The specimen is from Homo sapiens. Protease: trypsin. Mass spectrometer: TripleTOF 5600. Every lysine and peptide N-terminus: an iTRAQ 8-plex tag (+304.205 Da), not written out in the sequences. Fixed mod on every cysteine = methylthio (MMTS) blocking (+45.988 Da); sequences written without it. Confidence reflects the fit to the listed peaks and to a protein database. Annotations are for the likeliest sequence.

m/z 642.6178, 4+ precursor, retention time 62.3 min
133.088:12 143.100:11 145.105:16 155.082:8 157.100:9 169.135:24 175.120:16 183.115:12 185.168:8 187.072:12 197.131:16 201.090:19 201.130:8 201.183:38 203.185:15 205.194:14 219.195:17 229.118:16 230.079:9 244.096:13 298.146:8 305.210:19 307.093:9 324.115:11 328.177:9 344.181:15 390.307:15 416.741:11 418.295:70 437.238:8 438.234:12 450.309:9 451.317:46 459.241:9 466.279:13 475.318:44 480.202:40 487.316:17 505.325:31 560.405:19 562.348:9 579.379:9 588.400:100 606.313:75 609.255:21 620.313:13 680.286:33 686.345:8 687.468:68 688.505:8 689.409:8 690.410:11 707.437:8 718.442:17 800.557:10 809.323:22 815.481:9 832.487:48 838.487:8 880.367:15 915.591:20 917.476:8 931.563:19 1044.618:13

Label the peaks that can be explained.
390.307,a1
418.295,b1
451.317,y1
487.316,b2-H2O
505.325,b2
562.348,y2-NH3
579.379,y2
690.410,y3-NH3
707.437,y3
718.442,b4
832.487,b5
838.487,y4
931.563,b6
1044.618,b7

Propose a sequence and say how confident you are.
ISVNNVLPVFDNLMQQK
Reliability: 99%